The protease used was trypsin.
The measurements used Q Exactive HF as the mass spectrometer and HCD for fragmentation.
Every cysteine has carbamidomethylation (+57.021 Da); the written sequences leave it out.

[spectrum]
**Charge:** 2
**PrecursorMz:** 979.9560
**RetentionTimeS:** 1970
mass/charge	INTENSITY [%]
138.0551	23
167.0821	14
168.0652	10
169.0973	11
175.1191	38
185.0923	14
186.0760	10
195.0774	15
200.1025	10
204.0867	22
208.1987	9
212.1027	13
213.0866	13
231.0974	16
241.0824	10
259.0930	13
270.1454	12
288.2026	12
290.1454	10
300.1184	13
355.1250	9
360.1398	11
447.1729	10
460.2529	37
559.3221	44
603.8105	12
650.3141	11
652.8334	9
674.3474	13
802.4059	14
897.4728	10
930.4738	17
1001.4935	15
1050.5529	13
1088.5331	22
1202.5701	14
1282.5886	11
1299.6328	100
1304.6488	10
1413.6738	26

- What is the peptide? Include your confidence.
  VSTEENPNSAQQDVGLDR [near certain]

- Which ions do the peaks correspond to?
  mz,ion
169.0973,b2-H2O
175.1191,y1
200.1025,int AQ
212.1027,int NP
213.0866,int TE-H2O
231.0974,int TE
241.0824,int EE-H2O
259.0930,int EE
270.1454,b3-H2O
290.1454,y2
360.1398,int TEE
447.1729,int STEE
460.2529,y4
559.3221,y5
650.3141,y12²⁺
674.3474,y6
802.4059,y7
930.4738,y8
1001.4935,y9
1088.5331,y10
1202.5701,y11
1282.5886,y12-NH3
1299.6328,y12
1413.6738,y13

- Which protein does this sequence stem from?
  DUF4592 domain-containing protein (CRACDL, A0ABI7W4E2), residues 282 to 299.

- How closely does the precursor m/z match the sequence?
  The calculated value is m/z 979.9561, and the resulting error is -0.1 ppm.

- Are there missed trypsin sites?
  No, none.